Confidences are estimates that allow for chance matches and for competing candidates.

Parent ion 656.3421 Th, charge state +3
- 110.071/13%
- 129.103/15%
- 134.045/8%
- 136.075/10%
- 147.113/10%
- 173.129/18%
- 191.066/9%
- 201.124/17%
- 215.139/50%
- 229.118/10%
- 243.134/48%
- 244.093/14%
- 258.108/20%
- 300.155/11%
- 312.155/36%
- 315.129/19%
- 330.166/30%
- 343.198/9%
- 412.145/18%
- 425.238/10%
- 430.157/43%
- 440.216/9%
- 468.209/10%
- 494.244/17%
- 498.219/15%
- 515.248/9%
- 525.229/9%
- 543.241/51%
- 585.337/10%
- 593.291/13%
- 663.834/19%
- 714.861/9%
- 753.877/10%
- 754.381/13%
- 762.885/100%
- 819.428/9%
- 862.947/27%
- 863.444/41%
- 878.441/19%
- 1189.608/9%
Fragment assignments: 147.113 is y1 +K, 1189.608 is y10, 663.834 is y11^2 +H, 762.885 is y13^2 +PT, 819.428 is y14^2 +I, 862.947 is y15^2 +S, 243.134 is b2 +LE, 330.166 is b3 +S, 129.103 is y1-18, 753.877 is y13-18^2, 312.155 is b3-18, 425.238 is b4-18, 215.139 is a2, 173.129 is int SI-28, 201.124 is int SI, 229.118 is int EV, 244.093 is int DQ, 258.108 is int QE, 515.248 is int QEKE, 110.071 is Imm-H, 754.381 is y13-18^2 13C, 863.444 is y15^2 13C
Interpretation: LESIPTHSDQEKEVNIK
Confidence: very likely, 90%
PTMs: none
Chemical formula: C84H139N23O31
Precursor mass error: +1.9 ppm
Cleavages seen: 6 of 16
Protein: AT-rich interactive domain-containing protein 4B (ARID4B, Q4LE39)
Protein's organism: Homo sapiens
Measured neutral mass: 1966.004 Da
Order not shown by the fragments: L1-E2, P5-T6, S8-I16

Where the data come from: Taxonomy: Homo sapiens. Fragmentation type: HCD.